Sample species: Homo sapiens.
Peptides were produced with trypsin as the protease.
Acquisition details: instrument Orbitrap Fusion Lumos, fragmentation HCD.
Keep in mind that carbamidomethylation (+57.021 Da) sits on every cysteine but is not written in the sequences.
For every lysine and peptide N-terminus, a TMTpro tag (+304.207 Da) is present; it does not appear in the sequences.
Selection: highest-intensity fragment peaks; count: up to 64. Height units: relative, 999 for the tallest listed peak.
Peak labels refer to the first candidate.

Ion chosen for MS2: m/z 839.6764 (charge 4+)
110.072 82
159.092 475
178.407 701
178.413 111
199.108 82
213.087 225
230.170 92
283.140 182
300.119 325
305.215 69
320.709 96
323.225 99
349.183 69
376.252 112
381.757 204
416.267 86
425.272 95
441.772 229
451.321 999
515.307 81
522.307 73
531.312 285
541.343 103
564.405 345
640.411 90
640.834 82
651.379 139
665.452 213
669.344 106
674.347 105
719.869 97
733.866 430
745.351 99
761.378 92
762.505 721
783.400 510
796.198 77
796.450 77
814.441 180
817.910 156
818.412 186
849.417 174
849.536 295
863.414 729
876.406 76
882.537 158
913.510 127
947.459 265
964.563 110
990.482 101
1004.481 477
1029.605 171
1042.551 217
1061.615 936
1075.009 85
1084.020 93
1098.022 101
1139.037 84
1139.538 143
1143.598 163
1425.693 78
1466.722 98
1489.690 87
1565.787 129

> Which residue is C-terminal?
Lysine, written K.

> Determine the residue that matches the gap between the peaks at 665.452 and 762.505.
Measured gap 97.053 versus residue mass 97.053: a match to proline (P).

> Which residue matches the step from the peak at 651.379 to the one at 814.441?
It works out to 163.062, which fits tyrosine (Y) (residue mass 163.063).

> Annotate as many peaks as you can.
451.321: y1 +K
564.405: y2 +I
665.452: y3 +T
762.505: y4 +P
381.757: y4^2
849.536: y5 +S
425.272: y5^2
964.563: y6 +D
1061.615: y7 +P
531.312: y7^2
376.252: b1 +A
651.379: b3 +FQ
814.441: b4 +Y
913.510: b5 +V
1042.551: b6 +E
1143.598: b7 +T
640.834: b8^2 +H
669.344: b9^2 +G
1466.722: b10 +E
733.866: b10^2
1565.787: b11 +V
783.400: b11^2
863.414: b12^2 +C
947.459: b14^2 +PA
1004.481: b15^2 +N
416.267: y5-H2O^2
522.307: y7-H2O^2
1139.037: b17-H2O^2
1139.538: b17-NH3^2
199.108: int. TP
213.087: int. PD
283.140: int. PAN
300.119: int. PDS
110.072: immonium H
159.092: immonium W
305.215: cleaved tag

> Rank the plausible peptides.
* AFQYVETHGEVCPANWTPDSPTIK - 0.99

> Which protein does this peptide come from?
Thioredoxin-dependent peroxide reductase, mitochondrial (PRDX3, P30048), residues 218 to 241.

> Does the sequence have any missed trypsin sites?
Count: 0.

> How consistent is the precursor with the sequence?
Since the calculated m/z is 839.6783, the error works out to -2.2 ppm.

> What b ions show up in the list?
b1, b3, b4, b5, b6, b7, b8, b9, b10, b11, b12, b14 and b15.